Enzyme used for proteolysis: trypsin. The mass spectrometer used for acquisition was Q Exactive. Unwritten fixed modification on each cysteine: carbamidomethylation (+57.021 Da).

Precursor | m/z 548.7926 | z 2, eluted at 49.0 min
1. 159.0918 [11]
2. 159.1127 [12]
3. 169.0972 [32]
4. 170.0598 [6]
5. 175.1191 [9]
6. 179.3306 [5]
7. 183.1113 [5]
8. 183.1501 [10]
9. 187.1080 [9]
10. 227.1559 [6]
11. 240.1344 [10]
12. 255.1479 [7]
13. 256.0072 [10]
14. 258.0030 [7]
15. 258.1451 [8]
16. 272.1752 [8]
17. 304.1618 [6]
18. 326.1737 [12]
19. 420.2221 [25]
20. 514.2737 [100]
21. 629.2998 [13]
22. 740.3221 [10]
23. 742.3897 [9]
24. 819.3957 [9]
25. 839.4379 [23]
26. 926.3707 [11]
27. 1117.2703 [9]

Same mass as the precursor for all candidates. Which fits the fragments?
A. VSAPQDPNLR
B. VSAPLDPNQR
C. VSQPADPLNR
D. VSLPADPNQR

Best fit: B
The b and y ions that match come to 6 for A, 8 for B, 2 for C and 4 for D.

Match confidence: 0.99
Fragment ions: 159.1127 [a2], 169.0972 [b2-H2O], 175.1191 [y1], 187.1080 [b2], 240.1344 [b3-H2O], 258.1451 [b3], 326.1737 [PLD internal], 420.2221 [y7^2], 514.2737 [y4], 629.2998 [y5], 742.3897 [y6], 839.4379 [y7]